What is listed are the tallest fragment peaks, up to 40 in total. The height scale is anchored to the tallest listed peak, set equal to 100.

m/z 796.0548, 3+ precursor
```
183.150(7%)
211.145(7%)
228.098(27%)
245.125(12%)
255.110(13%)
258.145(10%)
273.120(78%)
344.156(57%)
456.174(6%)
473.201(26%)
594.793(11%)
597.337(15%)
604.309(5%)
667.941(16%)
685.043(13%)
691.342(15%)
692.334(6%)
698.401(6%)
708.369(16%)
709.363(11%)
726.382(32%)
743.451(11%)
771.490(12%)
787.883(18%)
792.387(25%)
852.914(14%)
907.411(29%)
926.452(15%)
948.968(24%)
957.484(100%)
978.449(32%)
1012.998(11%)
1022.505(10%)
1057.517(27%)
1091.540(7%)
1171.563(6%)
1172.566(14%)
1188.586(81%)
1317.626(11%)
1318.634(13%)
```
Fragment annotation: [(957.484, "y18(2+)"), (1188.586, "y11"), (273.120, "b2"), (344.156, "b3"), (978.449, "y9"), (907.411, "y8"), (1057.517, "y20(2+)"), (473.201, "b4"), (792.387, "y7"), (948.968, "y18-17(2+)"), (926.452, "b18-18(2+)"), (597.337, "int PLSGNK"), (691.342, "y6"), (1318.634, "y12 iso1"), (255.110, "b2-18"), (245.125, "a2"), (1317.626, "y12"), (1012.998, "y19-18(2+)"), (594.793, "y11(2+)"), (258.145, "y2-17"), (211.145, "int PL"), (183.150, "int PL-28"), (1091.540, "y10"), (1171.563, "y11-17"), (456.174, "b4-17"), (604.309, "y5")]
Possible identities:
1. [Carbamidomethyl]-SQAEPLSGNKEPLADTSSNQQK, 0.75
Measured neutral mass: 2385.143 Da

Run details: The analysed material came from Homo sapiens. The sample: strain: THP-1; material: nuclear lysate; treatment: anti-QKI5 immunoprecipitation. Protein digestion was performed with trypsin. Spectra were recorded on Q Exactive using HCD fragmentation.